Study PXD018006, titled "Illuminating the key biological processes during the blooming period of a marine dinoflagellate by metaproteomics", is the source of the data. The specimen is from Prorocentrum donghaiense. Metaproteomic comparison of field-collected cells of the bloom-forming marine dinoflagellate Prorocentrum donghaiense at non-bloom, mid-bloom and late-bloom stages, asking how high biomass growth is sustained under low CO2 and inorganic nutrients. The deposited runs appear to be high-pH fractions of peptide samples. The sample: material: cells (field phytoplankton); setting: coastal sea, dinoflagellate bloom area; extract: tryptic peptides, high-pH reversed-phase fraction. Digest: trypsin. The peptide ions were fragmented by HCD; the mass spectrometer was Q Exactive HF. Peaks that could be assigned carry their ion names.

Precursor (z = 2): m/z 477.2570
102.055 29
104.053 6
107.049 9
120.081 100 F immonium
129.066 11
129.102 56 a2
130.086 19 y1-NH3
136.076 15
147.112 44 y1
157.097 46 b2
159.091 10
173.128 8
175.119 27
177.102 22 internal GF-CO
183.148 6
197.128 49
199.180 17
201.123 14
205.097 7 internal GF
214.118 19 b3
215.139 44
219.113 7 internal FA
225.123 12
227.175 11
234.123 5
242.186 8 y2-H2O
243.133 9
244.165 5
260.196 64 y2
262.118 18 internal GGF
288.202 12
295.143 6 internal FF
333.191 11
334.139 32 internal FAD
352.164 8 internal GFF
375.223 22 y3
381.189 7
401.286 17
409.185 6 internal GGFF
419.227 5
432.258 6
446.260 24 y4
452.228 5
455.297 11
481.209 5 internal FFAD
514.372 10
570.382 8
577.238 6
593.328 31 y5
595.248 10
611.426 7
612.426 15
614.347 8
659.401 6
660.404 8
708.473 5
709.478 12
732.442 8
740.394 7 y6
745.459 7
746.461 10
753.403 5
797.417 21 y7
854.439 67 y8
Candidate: VGGFFADLK
ID confidence: confident
Modified residues: none | Mass error: -2.5 ppm | Bonds covered: 8 of 8 | From protein: Uncharacterized protein (PCOR1329_LOCUS74894, A0ABN9XEW0) | Observed mass: 952.499 Da | Order not fixed by the main ion series: none